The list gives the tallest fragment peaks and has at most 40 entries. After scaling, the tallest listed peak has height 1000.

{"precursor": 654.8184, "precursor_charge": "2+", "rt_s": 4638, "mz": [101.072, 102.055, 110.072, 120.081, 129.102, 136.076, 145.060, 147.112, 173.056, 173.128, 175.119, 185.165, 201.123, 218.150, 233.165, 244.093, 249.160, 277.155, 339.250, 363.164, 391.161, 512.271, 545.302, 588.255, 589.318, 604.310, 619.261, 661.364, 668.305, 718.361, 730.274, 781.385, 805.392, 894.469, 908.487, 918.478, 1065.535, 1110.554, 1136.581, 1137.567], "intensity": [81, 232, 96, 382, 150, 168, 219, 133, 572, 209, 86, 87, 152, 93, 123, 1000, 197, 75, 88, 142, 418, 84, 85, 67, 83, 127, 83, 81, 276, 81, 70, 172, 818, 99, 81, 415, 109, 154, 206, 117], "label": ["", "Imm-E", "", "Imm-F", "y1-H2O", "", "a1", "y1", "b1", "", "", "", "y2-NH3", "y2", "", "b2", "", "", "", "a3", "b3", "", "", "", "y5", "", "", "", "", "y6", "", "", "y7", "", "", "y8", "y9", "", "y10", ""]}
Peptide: [+43.0058]-EAFISEEEIAK
Confidence in the match: 0.99
Lower-ranked matches: none
Modified residues: carbamylation on the N-terminus
Elemental formula: C57H89N13O22
Intensity explained: 66%
Backbone bonds with an ion: 8 of 10
Protein match: Chromosome alignment-maintaining phosphoprotein 1 (CHAMP1, Q96JM3)
Location: 690-700
Protein's organism: Homo sapiens
Order not shown by the fragments: E7-I9

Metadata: Source organism: Homo sapiens. Recorded for this sample: strain: U2OS; treatment: hydroxyurea; time: 2 h; extract: His10-SUMO-2 conjugate purification (denaturing). Proteins were proteolysed with trypsin. The fragments were produced by HCD.